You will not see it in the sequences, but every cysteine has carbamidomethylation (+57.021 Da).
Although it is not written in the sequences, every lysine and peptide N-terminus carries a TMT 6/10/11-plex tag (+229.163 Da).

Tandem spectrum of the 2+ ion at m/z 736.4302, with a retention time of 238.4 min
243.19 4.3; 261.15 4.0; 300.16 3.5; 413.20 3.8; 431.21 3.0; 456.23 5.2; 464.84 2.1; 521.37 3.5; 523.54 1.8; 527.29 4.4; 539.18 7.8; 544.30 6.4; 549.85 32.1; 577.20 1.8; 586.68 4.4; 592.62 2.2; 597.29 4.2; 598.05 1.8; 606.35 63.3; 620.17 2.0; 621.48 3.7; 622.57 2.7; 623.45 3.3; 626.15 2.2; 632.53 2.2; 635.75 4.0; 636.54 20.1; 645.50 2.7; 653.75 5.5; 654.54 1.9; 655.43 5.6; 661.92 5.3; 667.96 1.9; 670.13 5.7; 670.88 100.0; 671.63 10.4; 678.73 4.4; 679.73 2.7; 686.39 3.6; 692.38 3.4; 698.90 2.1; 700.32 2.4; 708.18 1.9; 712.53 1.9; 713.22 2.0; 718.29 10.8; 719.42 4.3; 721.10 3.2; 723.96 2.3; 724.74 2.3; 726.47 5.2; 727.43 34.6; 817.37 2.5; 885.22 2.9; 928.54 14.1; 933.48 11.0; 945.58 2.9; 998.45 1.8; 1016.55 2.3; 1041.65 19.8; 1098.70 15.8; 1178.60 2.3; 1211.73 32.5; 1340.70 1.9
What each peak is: 261.15 -> y2 +EL | 431.21 -> y4 +GL | 544.30 -> y5 +L | 817.37 -> y8 +GSE | 945.58 -> y9 +Q | 1016.55 -> y10 +A | 456.23 -> b2 +LL | 712.53 -> b5 +AQG | 928.54 -> b7 +SE | 1041.65 -> b8 +L | 1098.70 -> b9 +G | 1211.73 -> b10 +L | 1340.70 -> b11 +E | 243.19 -> y2-H2O | 413.20 -> y4-H2O | 727.43 -> precursor-H2O^2+
Putative peptide: LLAQGSELGLEL
Chance of being right: 0.99
Elemental formula: C63[13C]4H115N14[15N]O21 | Precursor error: -2.6 ppm | Backbone bonds with an ion: 9 of 11 | Cleavage: one end was not made by the enzyme

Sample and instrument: Species sampled: Rattus norvegicus. Sample conditions: strain: Han Wistar (RjHan:WI); time: 12 weeks on diet; diet: CDAA and CSAA animals mixed in one TMT plex. For digestion, trypsin was used. Which instrument and fragmentation? Orbitrap Fusion Lumos and CID. Low-resolution MS/MS; allow 0.5 m/z on fragment masses.